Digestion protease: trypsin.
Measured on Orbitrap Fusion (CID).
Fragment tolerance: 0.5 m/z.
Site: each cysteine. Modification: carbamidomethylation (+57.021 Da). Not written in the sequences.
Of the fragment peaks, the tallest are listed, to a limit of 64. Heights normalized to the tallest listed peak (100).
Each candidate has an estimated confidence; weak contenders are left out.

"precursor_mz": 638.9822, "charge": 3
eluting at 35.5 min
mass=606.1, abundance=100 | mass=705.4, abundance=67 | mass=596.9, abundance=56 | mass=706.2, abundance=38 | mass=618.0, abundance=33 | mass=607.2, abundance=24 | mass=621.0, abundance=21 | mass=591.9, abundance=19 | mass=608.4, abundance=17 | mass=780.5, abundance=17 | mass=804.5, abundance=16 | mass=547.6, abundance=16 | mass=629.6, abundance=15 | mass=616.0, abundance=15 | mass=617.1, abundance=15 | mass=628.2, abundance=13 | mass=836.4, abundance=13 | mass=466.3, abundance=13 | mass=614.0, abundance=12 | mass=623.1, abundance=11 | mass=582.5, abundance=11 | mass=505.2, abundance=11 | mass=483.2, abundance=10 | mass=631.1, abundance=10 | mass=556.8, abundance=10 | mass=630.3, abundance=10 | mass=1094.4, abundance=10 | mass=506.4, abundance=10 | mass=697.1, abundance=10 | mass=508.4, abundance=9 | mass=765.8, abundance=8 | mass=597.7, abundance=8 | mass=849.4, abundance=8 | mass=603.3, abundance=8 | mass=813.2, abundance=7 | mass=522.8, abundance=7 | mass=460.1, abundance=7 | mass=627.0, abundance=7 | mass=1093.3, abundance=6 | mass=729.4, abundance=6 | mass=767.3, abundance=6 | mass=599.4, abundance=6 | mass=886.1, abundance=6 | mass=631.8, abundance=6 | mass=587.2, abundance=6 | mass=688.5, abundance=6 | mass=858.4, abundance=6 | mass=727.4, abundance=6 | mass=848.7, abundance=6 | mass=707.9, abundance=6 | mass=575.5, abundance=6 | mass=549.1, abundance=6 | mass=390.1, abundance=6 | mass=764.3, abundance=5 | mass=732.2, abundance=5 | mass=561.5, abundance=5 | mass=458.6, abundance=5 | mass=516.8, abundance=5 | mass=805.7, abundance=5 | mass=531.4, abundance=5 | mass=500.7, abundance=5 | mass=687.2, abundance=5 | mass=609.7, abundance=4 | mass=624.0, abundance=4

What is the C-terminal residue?
K, lysine.

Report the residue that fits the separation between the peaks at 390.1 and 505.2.
The residue matching the gap of 115.1 is aspartate (D), residue mass 115.0.

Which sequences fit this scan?
EAGLSHTSAEQVVTDNEK
Confidence: 0.99

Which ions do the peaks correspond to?
390.1 = y3, 483.2 = b10-H2O++, 505.2 = y4, 531.4 = y9++, 596.9 = b12-H2O++, 606.1 = y5 or b12++, 705.4 = y6, 706.2 = y6 isotope, 729.4 = y13++, 804.5 = y7, 805.7 = y7 isotope, 836.4 = b9-H2O

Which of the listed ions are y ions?
y3, y4, y6, y7, y9 and y13.

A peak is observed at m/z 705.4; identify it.
It is y6 at m/z 705.4: the last 6 residues (VTDNEK), charge 1+.